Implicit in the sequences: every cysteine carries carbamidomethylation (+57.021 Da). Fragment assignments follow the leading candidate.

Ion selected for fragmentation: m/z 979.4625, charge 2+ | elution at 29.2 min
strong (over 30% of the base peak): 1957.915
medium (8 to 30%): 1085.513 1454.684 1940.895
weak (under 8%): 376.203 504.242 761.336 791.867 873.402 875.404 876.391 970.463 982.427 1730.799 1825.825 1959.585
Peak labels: {"1957.915": "precursor", "1454.684": "y14", "1085.513": "y10", "873.402": "b8", "504.242": "b4", "791.867": "y15^2+", "761.336": "y7", "970.463": "b9"}
Proposed sequence: LDFQPGSQPLNGDEGDIR (90%)
Monoisotopic mass: 1956.9177 Da; Mass error: -3.7 ppm; Bond coverage: 5 of 17; Protein match: Sec20 C-terminal domain-containing protein (PDIGIT_LOCUS2078, A0A9W4U439); Neutral mass: 1956.910 Da; Stretches of unproven order: L1-F3, P5-Q8, L10-N11, G12-R18

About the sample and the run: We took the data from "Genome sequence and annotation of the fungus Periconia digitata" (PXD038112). The sample was taken from Periconia digitata. Sample conditions: strain: Y3 (CNCM I-4278); material: mycelium. Digestion was done with trypsin. Acquisition instrument: timsTOF Pro.